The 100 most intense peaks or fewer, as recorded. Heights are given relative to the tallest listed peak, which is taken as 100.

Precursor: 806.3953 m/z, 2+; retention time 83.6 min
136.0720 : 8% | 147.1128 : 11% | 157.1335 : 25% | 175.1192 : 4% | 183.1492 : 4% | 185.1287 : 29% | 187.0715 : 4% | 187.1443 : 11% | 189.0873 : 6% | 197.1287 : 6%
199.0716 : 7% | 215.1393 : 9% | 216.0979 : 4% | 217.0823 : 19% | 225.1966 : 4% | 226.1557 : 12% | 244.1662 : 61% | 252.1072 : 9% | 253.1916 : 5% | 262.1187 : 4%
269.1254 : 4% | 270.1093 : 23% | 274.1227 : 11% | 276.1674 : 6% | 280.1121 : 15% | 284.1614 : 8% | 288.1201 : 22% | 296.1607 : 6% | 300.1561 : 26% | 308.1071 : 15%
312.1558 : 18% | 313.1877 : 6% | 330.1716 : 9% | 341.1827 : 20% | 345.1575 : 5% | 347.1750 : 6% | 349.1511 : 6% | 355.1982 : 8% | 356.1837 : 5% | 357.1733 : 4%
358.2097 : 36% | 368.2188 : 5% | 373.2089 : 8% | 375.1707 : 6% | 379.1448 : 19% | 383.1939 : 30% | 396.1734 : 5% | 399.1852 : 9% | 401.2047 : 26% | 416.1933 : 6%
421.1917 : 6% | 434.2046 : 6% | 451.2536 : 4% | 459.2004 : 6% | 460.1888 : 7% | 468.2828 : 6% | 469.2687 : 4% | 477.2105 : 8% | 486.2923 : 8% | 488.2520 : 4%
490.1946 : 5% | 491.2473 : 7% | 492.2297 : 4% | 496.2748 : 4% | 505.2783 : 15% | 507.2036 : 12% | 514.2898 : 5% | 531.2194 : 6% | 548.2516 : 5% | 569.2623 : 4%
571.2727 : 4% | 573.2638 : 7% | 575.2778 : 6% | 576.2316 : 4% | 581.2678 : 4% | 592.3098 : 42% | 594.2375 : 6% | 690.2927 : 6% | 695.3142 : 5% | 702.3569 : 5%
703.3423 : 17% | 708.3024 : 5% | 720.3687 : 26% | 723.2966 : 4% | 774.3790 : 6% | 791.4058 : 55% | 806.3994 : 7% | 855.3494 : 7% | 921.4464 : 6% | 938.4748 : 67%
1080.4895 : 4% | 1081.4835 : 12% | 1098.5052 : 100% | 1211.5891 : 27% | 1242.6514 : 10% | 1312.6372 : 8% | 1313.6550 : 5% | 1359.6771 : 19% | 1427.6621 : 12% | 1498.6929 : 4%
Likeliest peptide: LADTLC(cam)FAQSFNPK 99%
Elemental formula: C72H110N18O22S
Monoisotopic mass: 1610.7763 Da
Precursor error: -0.1 ppm
Matched intensity: 77%
Measured neutral mass: 1610.776 Da
Specificity: one end was not made by the enzyme
Ions assigned:
1098.5052	y9
938.4748	y8
244.1662	y2
791.4058	y7
592.3098	y5
358.2097	y3
383.1939	b4-H2O
185.1287	b2
1211.5891	y10
401.2047	b4
720.3687	y6
300.1561	b3
157.1335	a2
270.1093	int. ADT-H2O
288.1201	int. ADT
341.1827	y3-NH3
379.1448	int. C(cam)FA
217.0823	int. DT
703.3423	y6-NH3
505.2783	y4
308.1071	int. C(cam)F
280.1121	int. C(cam)F-CO
226.1557	y2-H2O
1427.6621	y12
1081.4835	y9-NH3
507.2036	int. C(cam)FAQ
274.1227	int. LC(cam)
147.1128	y1
187.1443	int. TL-CO
215.1393	int. TL
1312.6372	y11
486.2923	a5
373.2089	a4
477.2105	int. QSFN
806.3994	parent++
199.0716	int. DT-H2O
197.1287	int. TL-H2O
375.1707	int. TLC(cam)
921.4464	y8-NH3
189.0873	int. DT-CO
421.1917	int. LC(cam)F
434.2046	int. FAQS
575.2778	y5-NH3
774.3790	y7-NH3
349.1511	int. SFN
702.3569	y6-H2O
514.2898	b5
490.1946	int. DTLC(cam)
216.0979	int. QS
1080.4895	y9-H2O
488.2520	y4-NH3
492.2297	int. LC(cam)FA
496.2748	b5-H2O
262.1187	int. FN
187.0715	int. AD
1498.6929	y13

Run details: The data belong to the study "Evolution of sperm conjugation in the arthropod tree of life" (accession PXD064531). Sample conditions: organism: Cuerna striata; material: spermatostyles (pooled from several males); extract: SDS-PAGE gel slice, in-gel tryptic digest; fraction: gel slice 3. Digestion protease: trypsin. Mass spectrometer: Orbitrap Fusion Lumos.